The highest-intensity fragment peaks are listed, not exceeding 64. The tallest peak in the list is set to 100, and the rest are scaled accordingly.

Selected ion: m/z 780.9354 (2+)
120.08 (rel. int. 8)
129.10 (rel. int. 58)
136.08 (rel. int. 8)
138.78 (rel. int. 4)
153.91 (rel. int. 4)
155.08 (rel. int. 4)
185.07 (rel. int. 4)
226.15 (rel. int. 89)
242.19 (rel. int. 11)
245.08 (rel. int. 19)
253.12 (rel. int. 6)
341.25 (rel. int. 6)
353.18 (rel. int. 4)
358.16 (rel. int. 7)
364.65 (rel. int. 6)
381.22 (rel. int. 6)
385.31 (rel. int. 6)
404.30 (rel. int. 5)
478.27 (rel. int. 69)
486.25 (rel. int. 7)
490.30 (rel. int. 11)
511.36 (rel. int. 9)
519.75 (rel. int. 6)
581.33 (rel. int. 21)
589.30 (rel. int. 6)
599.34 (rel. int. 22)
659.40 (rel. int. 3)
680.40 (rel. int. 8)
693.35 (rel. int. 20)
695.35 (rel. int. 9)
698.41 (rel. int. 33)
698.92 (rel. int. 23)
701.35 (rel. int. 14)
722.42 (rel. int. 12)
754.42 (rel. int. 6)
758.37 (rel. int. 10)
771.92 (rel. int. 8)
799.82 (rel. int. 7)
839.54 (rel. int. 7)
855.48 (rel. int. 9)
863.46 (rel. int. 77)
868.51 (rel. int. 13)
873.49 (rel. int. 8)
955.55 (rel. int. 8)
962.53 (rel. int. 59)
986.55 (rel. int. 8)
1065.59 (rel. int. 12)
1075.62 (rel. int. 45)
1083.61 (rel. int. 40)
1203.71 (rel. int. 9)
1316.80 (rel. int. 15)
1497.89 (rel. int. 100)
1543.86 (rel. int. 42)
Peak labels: Imm-Y 136.08, internal PK 226.15, internal LK 242.19, b2 245.08, y2 253.12, internal KLV 341.25, b3 358.16, y3 381.22, y4 478.27, b4 486.25, b5-H2O 581.33, y5-NH3 589.30, b5 599.34, b6-H2O 680.40, y6 693.35, b6 698.41, y8 863.46, b8 868.51, b9 955.55, y9 962.53, b10-H2O 1065.59, y10 1075.62, b10 1083.61, y11 1203.71, y12 1316.80
Leading candidate: EDLKLVGISQPKYA
Match confidence: high
Molecular formula: C71H117N17O22
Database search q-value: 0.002
Protein: Receptor-type tyrosine-protein phosphatase eta (PTPRJ, Q12913)
Position in protein: 1046-1059
Observed mass: 1559.856 Da

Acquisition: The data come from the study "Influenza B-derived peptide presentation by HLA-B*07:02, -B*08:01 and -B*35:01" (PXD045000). Sample from Homo sapiens. No protease was added before measurement. Data were collected on Q Exactive.